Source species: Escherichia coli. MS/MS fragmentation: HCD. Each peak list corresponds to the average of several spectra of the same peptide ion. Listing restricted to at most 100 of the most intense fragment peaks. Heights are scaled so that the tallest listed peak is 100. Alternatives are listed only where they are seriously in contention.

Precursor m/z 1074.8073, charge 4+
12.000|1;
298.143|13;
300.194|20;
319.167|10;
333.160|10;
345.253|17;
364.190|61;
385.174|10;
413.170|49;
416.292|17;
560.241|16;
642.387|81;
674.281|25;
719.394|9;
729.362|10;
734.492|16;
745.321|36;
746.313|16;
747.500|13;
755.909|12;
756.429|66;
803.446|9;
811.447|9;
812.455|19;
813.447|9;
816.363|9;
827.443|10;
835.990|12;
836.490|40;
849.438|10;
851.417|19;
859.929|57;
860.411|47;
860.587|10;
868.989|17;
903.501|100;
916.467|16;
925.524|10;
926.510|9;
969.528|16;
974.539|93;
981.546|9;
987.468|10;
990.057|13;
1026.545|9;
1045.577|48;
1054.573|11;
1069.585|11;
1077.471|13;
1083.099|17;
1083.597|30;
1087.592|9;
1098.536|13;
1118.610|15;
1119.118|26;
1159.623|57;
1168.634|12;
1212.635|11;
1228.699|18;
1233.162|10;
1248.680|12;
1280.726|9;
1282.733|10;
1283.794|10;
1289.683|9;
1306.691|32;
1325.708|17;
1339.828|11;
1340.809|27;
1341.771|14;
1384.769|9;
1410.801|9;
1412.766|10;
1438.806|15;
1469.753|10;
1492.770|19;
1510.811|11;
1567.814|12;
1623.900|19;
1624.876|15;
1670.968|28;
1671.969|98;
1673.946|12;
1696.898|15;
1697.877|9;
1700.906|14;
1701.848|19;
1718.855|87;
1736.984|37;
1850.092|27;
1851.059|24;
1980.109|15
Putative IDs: {"VSILGGGLAGWLRDDLLLEEGAVELPEGEFN(deam)AAFNPEAVVK": "very likely"}
Calculated monoisotopic mass: 4295.2002 Da
Residues the ladder does not order: V1-I3, L4-D15, V23-L25, P26-N31, P36-E37, V39-K41
What each peak is:
| m/z | ion |
|---|---|
| 298.143 | internal PEA |
| 300.194 | b3 |
| 333.160 | internal AFN |
| 345.253 | y3 |
| 413.170 | internal PEGE |
| 416.292 | y4 |
| 560.241 | internal PEGEF |
| 642.387 | y6 |
| 755.909 | b15++ |
| 756.429 | y7 |
| 803.446 | b16-H2O++ |
| 812.455 | b16++ |
| 851.417 | y16-H2O++ |
| 860.411 | y16++ |
| 868.989 | b17++ |
| 903.501 | y8 |
| 925.524 | b18++ |
| 974.539 | y9 |
| 981.546 | b19-NH3++ |
| 990.057 | b19++ |
| 1045.577 | y10 |
| 1054.573 | b20++ |
| 1083.099 | b21++ |
| 1083.597 | b21++ M+1 |
| 1118.610 | b22++ |
| 1119.118 | b22++ M+1 |
| 1159.623 | b23-NH3++ |
| 1289.683 | y12-H2O |
| 1510.811 | b15 |
| 1623.900 | b16 |
| 1624.876 | b16 M+1 |
| 1701.848 | y16-H2O |
| 1736.984 | b17 |
| 1850.092 | b18 |